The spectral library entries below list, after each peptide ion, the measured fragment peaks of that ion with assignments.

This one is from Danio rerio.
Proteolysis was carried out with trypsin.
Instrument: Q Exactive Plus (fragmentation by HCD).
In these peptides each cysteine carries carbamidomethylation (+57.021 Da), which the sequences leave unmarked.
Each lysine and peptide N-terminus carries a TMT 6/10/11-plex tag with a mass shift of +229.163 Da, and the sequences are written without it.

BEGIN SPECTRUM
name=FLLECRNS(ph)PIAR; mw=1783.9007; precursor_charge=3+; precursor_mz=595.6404
       m/z  abundance        Ion
   102.055          4 immonium E
   112.087          5 immonium R-NH3
   115.086          6
   120.081         19 immonium F
   133.043          4 immonium C(cam)
   158.092          5     y1-NH3
   175.118         28         y1
   183.149          4
   229.129          6     y2-NH3
   230.169         18 intact tag
   246.155          9         y2
   282.107          4
   300.119          4
   364.245          4
   376.274         20
   377.238          8         b1
   395.206          5
   456.291         47         y4
   473.326          5
   473.768         11
   478.246         14 y8-H3PO4^2+
   487.251          7
   487.305          7
   490.321         13         b2
   504.332         25
   514.240          4
   522.756          9
   524.792         10      b6^2+
   525.309          4   y5-H3PO4
   527.234          4      y8^2+
   533.308          5
   543.318          8
   546.207          6
   549.762          6
   556.976          8
   557.309         13
   562.645          6
   562.980        100 precursor-H3PO4^3+
   563.648         63
   567.816          4
   568.648          5
   568.983         63
   569.651         47
   581.814          8      b7^2+
   589.634          4 precursor-H2O^3+
   592.305          7
   603.404         13         b3
   606.302          6
   616.324         43 b8-H3PO4^2+
   617.414          7
   625.328          3
   639.356          5   y6-H3PO4
   664.853          4 b9-H3PO4^2+
   707.395          3
   721.393          4 b10-H3PO4^2+
   732.445         18         b4
   756.384          4
   756.911          4 b11-H3PO4^2+
   757.403          5
   765.910          7
   766.407         13
   766.909         16
   775.414          4
   775.913          6
END SPECTRUM
Confidence: 99%

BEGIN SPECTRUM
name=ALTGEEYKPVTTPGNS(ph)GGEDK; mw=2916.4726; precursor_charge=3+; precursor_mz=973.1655
       m/z  abundance        Ion
   104.500          5
   104.538          4
   104.575          5
   104.612          4
   108.129          3
   110.071          3
   155.126          4
   156.123          3
   173.149          4
   230.170         50 intact tag
   248.180         20
   272.171          3
   273.212          3         a1
   301.207         11         b1
   376.275         35         y1
   395.203          3
   414.290         10         b2
   491.302          6         y2
   515.339          5         b3
   536.266          9 y9-H3PO4^2+
   585.254          7      y9^2+
   661.888          5
   675.384          4
   675.886         32      b8^2+
   701.400          5         b5
   714.471          3
   734.387         14         y5
   759.947          5
   773.946         13     b10^2+
   803.404          4   y6-H3PO4
   815.462          3 b11-H2O^2+
   824.470         11     b11^2+
   830.443          7         b6
   852.984          5
   861.000          3
   865.988          7 b12-H2O^2+
   874.994         18     b12^2+
   925.047          3
   925.548         14
   925.836          4
   928.497          4
   934.502          9
   935.852          5
   940.102         13
   940.172         14
   940.506        100 precursor-H3PO4^3+
   941.863         23
   946.177          3
   946.507         22
   948.748          4
   967.158          6 precursor-H2O^3+
   993.505          4         b7
  1043.563          7 b16-H3PO4^2+
  1071.525         19   y9-H3PO4
  1089.533          4
  1169.505          6         y9
  1172.577          3  y10-H3PO4
  1222.618          5 b20-H3PO4^2+
  1273.616          4  y11-H3PO4
  1295.673          3
  1331.693          5
  1332.700          8
  1350.767          5         b8
  1469.739          5  y13-H3PO4
END SPECTRUM
Confidence: 99%

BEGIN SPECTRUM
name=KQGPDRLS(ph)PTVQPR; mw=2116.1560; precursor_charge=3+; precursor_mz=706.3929
       m/z  abundance        Ion
   110.071          2
   112.087          1 immonium R-NH3
   175.118          3         y1
   230.169          2 intact tag
   248.180          4
   255.144          3     y2-NH3
   272.171          4         y2
   289.161          2
   400.229          2         y3
   492.796          2      b5^2+
   504.275          1
   518.305          3 y9-H3PO4^2+
   549.836          1
   567.303          2
   570.846          4      b6^2+
   613.390          2
   627.391          2      b7^2+
   647.521          2
   647.724          2
   649.308          4
   653.387          2
   657.269          2
   658.312          6
   659.054          1
   659.389          2
   661.397          3
   661.898         29 b8-H3PO4^2+
   667.317          2
   667.728          5
   668.057         11
   673.017          1
   673.400          8
   673.731        100 precursor-H3PO4^3+
   679.403          2
   679.734         24
   697.396         17         y6
   700.386          5 precursor-H2O^3+
   847.404          1
   874.511          3 b12-H3PO4^2+
   922.516          1
   923.507          2     b12^2+
   931.536          3
   940.541          1
   946.029          2
   980.518          1
   984.586          3         b5
END SPECTRUM
Confidence: 99%